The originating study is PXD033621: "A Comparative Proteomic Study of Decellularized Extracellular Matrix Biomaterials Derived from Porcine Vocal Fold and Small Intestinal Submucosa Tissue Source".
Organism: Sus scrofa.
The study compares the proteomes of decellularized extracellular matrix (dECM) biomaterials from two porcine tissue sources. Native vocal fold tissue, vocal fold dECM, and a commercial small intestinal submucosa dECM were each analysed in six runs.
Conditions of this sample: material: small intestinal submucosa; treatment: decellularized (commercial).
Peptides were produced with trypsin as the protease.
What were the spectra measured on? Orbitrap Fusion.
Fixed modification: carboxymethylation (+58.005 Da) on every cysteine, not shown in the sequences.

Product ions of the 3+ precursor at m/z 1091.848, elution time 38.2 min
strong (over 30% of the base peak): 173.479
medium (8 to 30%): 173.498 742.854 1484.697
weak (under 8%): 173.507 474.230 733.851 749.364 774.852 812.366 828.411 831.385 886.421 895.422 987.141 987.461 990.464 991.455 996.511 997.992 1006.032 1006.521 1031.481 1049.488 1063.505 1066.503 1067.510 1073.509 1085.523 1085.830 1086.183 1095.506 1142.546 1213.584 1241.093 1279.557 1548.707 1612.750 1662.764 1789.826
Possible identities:
1) GPSGP[+15.9949]P[+15.9949]GPDGNKGEP[+15.9949]GVLGAP[+15.9949]GTAGP[+15.9949]SGPSGLP[+15.9949]GER, probability 10%
2) GPSGPP[+15.9949]GP[+15.9949]DGNKGEP[+15.9949]GVLGAP[+15.9949]GTAGP[+15.9949]SGPSGLP[+15.9949]GER, probability 10%
3) GP[+15.9949]SGPP[+15.9949]GPDGNKGEP[+15.9949]GVLGAP[+15.9949]GTAGP[+15.9949]SGPSGLP[+15.9949]GER, probability 10%
The doubt is over which residue is modified.
Measured neutral mass: 3272.522 Da
Ion assignments for the leading candidate: y4 (474.230) | y8 (828.411) | y11 (1085.523) | y12 (1142.546) | y13 (1213.584) | y16 (1484.697) | y16++ (742.854) | y18 (1612.750) | y22++ (997.992) | b14 (1279.557) | b17 (1548.707) | b17++ (774.852) | b18++ (831.385) | b20 (1789.826) | b20++ (895.422) | b24++ (1066.503) | y11-H2O (1067.510) | y16-H2O++ (733.851) | b20-H2O++ (886.421) | p-H2O+++ (1085.830) | p-NH3+++ (1086.183)